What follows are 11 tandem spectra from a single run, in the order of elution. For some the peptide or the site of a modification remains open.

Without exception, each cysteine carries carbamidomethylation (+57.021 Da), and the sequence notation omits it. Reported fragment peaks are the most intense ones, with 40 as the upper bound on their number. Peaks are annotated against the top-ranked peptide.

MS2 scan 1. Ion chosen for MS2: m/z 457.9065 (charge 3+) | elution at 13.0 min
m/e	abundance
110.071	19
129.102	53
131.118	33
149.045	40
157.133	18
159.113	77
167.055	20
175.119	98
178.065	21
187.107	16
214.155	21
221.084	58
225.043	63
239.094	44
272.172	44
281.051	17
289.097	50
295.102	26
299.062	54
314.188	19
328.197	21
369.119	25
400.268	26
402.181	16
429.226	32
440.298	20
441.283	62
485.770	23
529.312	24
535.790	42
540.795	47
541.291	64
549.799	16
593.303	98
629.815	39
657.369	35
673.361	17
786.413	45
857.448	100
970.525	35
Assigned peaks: 175.12 -> y1; 272.17 -> y2; 289.10 -> int(CQ); 400.27 -> y3; 402.18 -> b3; 429.23 -> y7++; 485.77 -> y8++; 529.31 -> y4; 540.80 -> y9-H2O++; 541.29 -> y9-NH3++; 549.80 -> y9++; 629.82 -> y10++; 657.37 -> y5; 786.41 -> y6; 857.45 -> y7; 970.53 -> y8
Top candidate: ICQIAEQEKPR
Confidence in the match: high
Intensity explained: 44%; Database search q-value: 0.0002; Source protein: DNA repair protein RadA (radA, Q9KPM4); Precursor neutral mass: 1370.698 Da

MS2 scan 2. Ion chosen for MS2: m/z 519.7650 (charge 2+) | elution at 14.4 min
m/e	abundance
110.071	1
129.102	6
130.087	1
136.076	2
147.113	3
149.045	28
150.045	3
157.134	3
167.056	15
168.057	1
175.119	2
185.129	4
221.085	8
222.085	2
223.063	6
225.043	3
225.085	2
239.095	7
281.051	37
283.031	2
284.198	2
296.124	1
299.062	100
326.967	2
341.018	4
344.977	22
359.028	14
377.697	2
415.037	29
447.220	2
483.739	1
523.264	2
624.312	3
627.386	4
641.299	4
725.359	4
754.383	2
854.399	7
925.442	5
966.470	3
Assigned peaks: 157.13 -> a2; 175.12 -> y1; 185.13 -> b2; 523.26 -> y5; 624.31 -> y6; 725.36 -> y7; 854.40 -> y8; 925.44 -> y9
Top candidate: IAETTSFGGR
Confidence in the match: fairly high
Intensity explained: 9%; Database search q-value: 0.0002; Source protein: Flagellin A (flaA, P0C6C3); Precursor neutral mass: 1037.515 Da

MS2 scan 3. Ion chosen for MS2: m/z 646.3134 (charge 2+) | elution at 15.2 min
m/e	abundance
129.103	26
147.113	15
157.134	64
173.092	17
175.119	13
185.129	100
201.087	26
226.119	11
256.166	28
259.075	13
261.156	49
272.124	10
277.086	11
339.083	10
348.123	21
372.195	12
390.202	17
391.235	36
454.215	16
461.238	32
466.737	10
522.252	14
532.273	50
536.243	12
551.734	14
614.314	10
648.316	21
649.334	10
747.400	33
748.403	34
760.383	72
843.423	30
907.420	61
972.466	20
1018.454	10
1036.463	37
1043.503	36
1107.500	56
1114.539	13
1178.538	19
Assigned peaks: 129.10 -> y1-H2O; 147.11 -> y1; 157.13 -> a2; 173.09 -> int(AE-CO); 185.13 -> b2; 201.09 -> int(AE); 256.17 -> b3; 259.08 -> int(EM(+15.99)-H2O); 261.16 -> y2; 272.12 -> int(AAE); 277.09 -> int(EM(+15.99)); 348.12 -> int(AEM(+15.99)); 390.20 -> y3; 454.22 -> y8++; 461.24 -> y4; 532.27 -> y5; 614.31 -> precursor-CH4SO++; 760.38 -> y7; 843.42 -> y8-CH4SO; 907.42 -> y8; 972.47 -> y9-CH4SO; 1018.45 -> y9-H2O; 1036.46 -> y9; 1043.50 -> y10-CH4SO; 1107.50 -> y10; 1114.54 -> y11-CH4SO; 1178.54 -> y11
Top candidate: LAAEM(+15.99)LDAAENK
Confidence in the match: high
Intensity explained: 79%; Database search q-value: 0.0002; Source protein: Small ribosomal subunit protein uS7 (rpsG, Q9KUZ8); Precursor neutral mass: 1290.612 Da

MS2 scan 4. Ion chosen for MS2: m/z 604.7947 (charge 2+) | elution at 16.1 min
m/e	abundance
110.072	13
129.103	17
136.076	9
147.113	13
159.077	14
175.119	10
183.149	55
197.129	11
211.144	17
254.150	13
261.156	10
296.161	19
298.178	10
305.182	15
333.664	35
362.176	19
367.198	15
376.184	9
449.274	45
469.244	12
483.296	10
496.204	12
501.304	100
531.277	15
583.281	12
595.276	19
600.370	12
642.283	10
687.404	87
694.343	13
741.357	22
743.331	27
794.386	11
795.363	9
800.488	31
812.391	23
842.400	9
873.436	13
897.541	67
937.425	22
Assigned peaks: 129.10 -> y1-H2O; 147.11 -> y1; 159.08 -> b2; 254.15 -> b3-H2O; 496.20 -> y4; 531.28 -> y5-CH4SO; 595.28 -> y5; 694.34 -> y6; 873.44 -> y8-CH4SO; 937.43 -> y8
Top candidate: GTIDQVVDSM(+15.99)K
Confidence in the match: fairly high
Intensity explained: 17%; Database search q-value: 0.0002; Source protein: 1-acyl-sn-glycerol-3-phosphate acyltransferase (VC_2513, Q9KP63); Precursor neutral mass: 1207.575 Da

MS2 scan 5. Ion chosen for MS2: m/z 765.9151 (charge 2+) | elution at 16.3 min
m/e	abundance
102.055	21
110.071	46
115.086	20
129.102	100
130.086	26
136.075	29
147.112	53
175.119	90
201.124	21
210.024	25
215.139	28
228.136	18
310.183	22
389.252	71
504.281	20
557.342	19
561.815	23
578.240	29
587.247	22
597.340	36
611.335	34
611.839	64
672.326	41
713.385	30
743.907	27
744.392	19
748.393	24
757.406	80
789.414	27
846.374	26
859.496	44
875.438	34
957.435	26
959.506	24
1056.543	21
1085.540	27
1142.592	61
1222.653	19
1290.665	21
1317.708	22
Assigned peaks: 102.06 -> imm E; 175.12 -> y1; 310.18 -> b3-NH3; 389.25 -> y3; 504.28 -> y4; 672.33 -> b6; 757.41 -> precursor-NH3++; 859.50 -> y7; 1085.54 -> y9-H2O; 1142.59 -> b10; 1317.71 -> y11
Top candidate: GRLTEDNIKDTLR
Confidence in the match: fairly high
Intensity explained: 36%; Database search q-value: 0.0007; Source protein: Signal recognition particle protein (ffh, Q9KUG1); Precursor neutral mass: 1529.816 Da

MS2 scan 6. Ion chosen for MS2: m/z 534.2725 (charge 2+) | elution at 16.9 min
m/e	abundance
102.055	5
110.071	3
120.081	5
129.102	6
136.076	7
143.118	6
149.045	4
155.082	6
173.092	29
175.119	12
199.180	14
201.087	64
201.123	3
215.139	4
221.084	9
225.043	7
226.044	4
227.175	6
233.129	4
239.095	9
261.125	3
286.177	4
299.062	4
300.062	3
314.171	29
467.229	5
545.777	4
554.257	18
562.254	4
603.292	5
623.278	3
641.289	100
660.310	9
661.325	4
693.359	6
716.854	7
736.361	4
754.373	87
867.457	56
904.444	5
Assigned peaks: 102.06 -> imm E; 136.08 -> imm Y; 173.09 -> a2; 175.12 -> y1; 199.18 -> int(IL-CO); 201.09 -> b2; 201.12 -> int(LS); 227.18 -> int(IL); 286.18 -> a3; 314.17 -> b3; 467.23 -> y3; 554.26 -> y4; 623.28 -> y5-H2O; 641.29 -> y5; 736.36 -> y6-H2O; 754.37 -> y6; 867.46 -> y7
Top candidate: AEILSSYER
Confidence in the match: high
Intensity explained: 79%; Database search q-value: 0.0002; Source protein: Inorganic pyrophosphatase (ppa, Q9KP34); Precursor neutral mass: 1066.530 Da

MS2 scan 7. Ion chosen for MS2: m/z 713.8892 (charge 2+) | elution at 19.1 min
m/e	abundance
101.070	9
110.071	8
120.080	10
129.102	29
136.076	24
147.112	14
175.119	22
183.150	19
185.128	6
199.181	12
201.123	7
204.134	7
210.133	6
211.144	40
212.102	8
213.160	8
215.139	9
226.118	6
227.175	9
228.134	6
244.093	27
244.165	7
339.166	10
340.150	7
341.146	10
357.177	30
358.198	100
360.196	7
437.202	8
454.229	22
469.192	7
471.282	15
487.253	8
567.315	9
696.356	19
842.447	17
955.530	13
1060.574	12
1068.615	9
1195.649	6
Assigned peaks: 120.08 -> imm F; 136.08 -> imm Y; 204.13 -> y2; 358.20 -> b6-NH3++; 955.53 -> y9; 1060.57 -> b10
Top candidate: SREVFIVATGYKG
Confidence in the match: fairly high
Intensity explained: 28%; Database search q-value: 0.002; Source protein: Ribosomal RNA large subunit methyltransferase E (rlmE, Q9KU87); Precursor neutral mass: 1425.764 Da

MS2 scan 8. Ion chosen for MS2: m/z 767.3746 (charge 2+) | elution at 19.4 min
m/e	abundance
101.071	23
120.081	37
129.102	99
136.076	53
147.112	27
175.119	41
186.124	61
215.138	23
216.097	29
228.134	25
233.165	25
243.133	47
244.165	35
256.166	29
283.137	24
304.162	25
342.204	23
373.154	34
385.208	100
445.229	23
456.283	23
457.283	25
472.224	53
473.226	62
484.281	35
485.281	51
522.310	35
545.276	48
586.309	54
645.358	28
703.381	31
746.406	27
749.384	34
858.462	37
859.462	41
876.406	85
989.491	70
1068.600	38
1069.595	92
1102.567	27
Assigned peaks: 101.07 -> imm Q; 175.12 -> y1; 304.16 -> y2; 876.41 -> y8; 989.49 -> y9; 1102.57 -> y10
Top candidate: SESQIIGLETGDER
Confidence in the match: fairly high
Intensity explained: 16%; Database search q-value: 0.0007; Source protein: CAI-1 autoinducer synthase (cqsA, Q9KM65); Precursor neutral mass: 1532.735 Da

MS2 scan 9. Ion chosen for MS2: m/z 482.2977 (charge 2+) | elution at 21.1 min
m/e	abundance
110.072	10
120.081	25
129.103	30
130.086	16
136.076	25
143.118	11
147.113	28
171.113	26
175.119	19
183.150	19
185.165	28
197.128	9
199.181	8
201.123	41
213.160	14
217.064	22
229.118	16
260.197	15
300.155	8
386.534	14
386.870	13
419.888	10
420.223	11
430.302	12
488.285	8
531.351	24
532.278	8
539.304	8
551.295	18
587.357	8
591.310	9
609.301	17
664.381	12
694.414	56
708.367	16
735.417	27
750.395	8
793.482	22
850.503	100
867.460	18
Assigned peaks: 129.10 -> y1-H2O; 130.09 -> y1-NH3; 136.08 -> imm Y; 143.12 -> a2; 147.11 -> y1; 171.11 -> b2; 260.20 -> y2; 430.30 -> y4; 531.35 -> y5; 591.31 -> b6; 694.41 -> y6; 793.48 -> y7; 850.50 -> y8
Top candidate: IGVYTGLLK
Confidence in the match: high
Intensity explained: 47%; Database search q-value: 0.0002; Source protein: Peptidase M48 domain-containing protein (VC_A0581, Q9KM08); Precursor neutral mass: 962.581 Da

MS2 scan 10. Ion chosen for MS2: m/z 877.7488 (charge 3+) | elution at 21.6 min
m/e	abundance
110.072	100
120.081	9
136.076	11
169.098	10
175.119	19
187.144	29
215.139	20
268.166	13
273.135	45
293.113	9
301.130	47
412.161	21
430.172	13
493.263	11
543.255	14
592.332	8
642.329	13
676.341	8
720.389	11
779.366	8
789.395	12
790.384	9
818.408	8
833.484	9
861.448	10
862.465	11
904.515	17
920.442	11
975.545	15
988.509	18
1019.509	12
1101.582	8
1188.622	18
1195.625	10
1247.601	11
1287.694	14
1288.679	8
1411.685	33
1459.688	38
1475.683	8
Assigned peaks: 110.07 -> imm H; 120.08 -> imm F; 136.08 -> imm Y; 175.12 -> y1; 273.14 -> a2; 293.11 -> int(YE); 301.13 -> b2; 412.16 -> b3-H2O; 430.17 -> b3; 543.26 -> b4; 642.33 -> b5; 676.34 -> y6; 789.40 -> b6; 1247.60 -> y11; 1459.69 -> y13
Top candidate: HYEIVFM(+15.99)VHPDQSEQVAGMIER
Confidence in the match: low
Competing matches: HYEIVFMVHPDQSEQVAGM(+15.99)IER (very low); HYEIVFMVH(+15.99)PDQSEQVAGMIER (very low)
Source protein: Small ribosomal subunit protein bS6 (rpsF, Q9KUZ2); Precursor neutral mass: 2630.225 Da

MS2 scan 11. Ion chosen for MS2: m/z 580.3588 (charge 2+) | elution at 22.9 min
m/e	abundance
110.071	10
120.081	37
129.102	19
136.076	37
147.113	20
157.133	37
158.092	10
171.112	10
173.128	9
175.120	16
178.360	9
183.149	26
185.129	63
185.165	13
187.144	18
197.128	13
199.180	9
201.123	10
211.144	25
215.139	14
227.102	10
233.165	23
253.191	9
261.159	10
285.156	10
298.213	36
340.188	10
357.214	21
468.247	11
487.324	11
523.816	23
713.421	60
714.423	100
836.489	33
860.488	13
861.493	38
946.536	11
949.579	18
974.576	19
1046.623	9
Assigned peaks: 129.10 -> y1-H2O; 136.08 -> imm Y; 147.11 -> y1; 183.15 -> a2; 211.14 -> b2; 523.82 -> y9++; 836.49 -> y7; 949.58 -> y8; 1046.62 -> y9
Top candidate: LPIYVNLLSK
Confidence in the match: fairly high
Intensity explained: 24%; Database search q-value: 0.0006; Source protein: Arginine N-succinyltransferase (VC_2617, Q9KNW3); Precursor neutral mass: 1158.703 Da

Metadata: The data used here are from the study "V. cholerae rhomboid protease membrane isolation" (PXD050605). The sample material stems from Vibrio cholerae O1 biovar El Tor str. N16961. Membrane fractions of Vibrio cholerae wild type, a glpG deletion mutant and an rssP insertion mutant were compared by label-free proteomics. The aim was to find proteins that need the rhomboid proteases GlpG or RssP for membrane localization. Conditions of this sample: strain: N16961; material: membrane fraction; fraction: gel band 10. Proteins were cut into peptides with trypsin. The instrument was Orbitrap Fusion Lumos.